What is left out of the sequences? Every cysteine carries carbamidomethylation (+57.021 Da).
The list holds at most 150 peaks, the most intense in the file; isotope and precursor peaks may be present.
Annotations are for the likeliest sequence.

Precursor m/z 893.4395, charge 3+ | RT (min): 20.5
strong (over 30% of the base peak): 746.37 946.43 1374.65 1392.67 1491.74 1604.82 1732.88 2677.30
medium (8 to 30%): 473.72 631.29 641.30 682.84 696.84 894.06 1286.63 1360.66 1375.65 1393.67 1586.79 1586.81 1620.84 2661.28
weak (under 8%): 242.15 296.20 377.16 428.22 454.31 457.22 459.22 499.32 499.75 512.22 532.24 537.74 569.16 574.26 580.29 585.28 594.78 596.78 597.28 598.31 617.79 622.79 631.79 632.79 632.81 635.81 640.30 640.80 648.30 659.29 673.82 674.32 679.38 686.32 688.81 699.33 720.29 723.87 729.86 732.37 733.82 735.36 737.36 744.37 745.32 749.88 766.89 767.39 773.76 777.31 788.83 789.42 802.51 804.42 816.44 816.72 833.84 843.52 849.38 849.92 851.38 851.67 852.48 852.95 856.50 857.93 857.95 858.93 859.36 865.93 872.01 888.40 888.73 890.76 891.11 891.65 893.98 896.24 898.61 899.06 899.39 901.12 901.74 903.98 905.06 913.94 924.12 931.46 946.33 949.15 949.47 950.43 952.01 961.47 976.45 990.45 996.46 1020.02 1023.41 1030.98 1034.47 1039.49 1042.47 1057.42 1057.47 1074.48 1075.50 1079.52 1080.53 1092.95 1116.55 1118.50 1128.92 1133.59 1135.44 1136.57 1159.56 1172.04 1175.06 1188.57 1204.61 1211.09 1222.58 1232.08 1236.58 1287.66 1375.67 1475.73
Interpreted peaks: 473.72 y7 2+, 537.74 y8 2+, 585.28 y9-H2O 2+, 596.78 b11 2+, 597.28 b11 2+ iso1, 631.29 b12-H2O 2+, 631.79 b12-H2O 2+ iso1, 640.30 b12 2+, 640.80 b12 2+ iso1, 686.32 y5, 696.84 b13 2+, 735.36 y12-NH3 2+, 737.36 b14-H2O 2+, 746.37 b14 2+, 849.38 y6, 857.93 b16-H2O 2+, 931.46 b9-H2O, 946.43 y7, 949.47 b9, 1057.47 y8-NH3, 1074.48 y8, 1286.63 y10, 1374.65 b13-H2O, 1375.65 b13-H2O iso1, 1392.67 b13, 1393.67 b13 iso1, 1491.74 b14, 1586.81 b15-H2O, 1604.82 b15, 1732.88 b16
Top candidate: TVHPEGLNTENSIVLQPYDYFNK [highly likely]
PTMs: none | Monoisotopic mass: 2677.3024 Da | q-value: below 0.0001 | Taxon: Akkermansia muciniphila | Measured neutral mass: 2677.297 Da | Order taken from the database: T1-T9, E10-N11, D19-K23

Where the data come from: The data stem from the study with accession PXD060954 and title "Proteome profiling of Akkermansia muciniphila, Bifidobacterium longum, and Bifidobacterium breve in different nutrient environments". The material is from Akkermansia muciniphila ATCC BAA-835. The sample: strain: ATCC BAA-835; treatment: monoculture; medium: BHI base medium; material: cell pellet; time: 24 h. The proteins had been digested by trypsin. The data come from timsTOF Pro.